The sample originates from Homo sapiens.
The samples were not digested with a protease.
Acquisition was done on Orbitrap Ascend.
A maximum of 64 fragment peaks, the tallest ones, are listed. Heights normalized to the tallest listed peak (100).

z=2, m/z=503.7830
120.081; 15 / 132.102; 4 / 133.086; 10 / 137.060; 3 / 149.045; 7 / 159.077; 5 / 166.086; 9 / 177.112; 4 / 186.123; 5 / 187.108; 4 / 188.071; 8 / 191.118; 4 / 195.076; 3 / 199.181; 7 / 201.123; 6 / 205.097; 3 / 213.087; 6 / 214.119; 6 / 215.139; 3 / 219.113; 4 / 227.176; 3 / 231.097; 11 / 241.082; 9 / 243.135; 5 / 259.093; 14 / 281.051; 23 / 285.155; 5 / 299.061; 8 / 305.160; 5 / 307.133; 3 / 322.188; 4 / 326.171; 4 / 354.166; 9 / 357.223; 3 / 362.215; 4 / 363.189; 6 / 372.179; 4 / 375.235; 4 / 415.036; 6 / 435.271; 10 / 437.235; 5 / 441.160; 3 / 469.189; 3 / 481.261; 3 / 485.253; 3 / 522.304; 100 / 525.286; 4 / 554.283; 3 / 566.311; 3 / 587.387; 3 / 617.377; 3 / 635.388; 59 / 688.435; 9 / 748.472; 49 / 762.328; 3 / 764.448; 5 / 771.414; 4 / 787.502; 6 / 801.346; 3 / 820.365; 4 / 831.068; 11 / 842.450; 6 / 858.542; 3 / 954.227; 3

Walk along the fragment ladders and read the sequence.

The precursor ion at m/z 503.7830 carries charge 2+, so its neutral mass is 1005.551 Da.

We read the y series from the C-terminus, starting from water plus a proton (19.018):
y1 166.086: +147.068 = F
y2 322.188: +156.102 = R
y3 435.271: +113.083 = L/I
y4 522.304: +87.033 = S
y5 635.388: +113.084 = L/I
y6 748.472: +113.084 = L/I
Going from the last y ion to the whole peptide (MH+): 258.09 = perhaps E + E

b series, N-terminal end first, starting from the mass of a proton (1.007):
b2 259.093: +258.086 = perhaps E + E
b3 372.179: +113.086 = L/I

The steps fix [258.086]LLSLRF, where a mass stands for residues that they leave open. I and L are not distinguished.

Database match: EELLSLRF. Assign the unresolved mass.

The gap of 258.086 is EE, calculated 258.085.
The whole peptide comes to 1005.549 Da, against 1005.551 measured.

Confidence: very high, 99%
Peaks accounted for:
| m/z | ion |
|---|---|
| 522.304 | y4 |
| 635.388 | y5 |
| 748.472 | y6 |
| 120.081 | imm(F) |
| 259.093 | b2 |
| 231.097 | a2 |
| 435.271 | y3 |
| 166.086 | y1 |
| 354.166 | b3-H2O |
| 241.082 | b2-H2O |
| 199.181 | internal-LL-CO |
| 201.123 | internal-LS |
| 305.160 | y2-NH3 |
| 243.135 | internal-EL |
| 372.179 | b3 |
| 322.188 | y2 |
| 617.377 | y5-H2O |
| 227.176 | internal-LL |
| 215.139 | internal-EL-CO |
| 554.283 | b5-H2O |
| 357.223 | internal-SLR |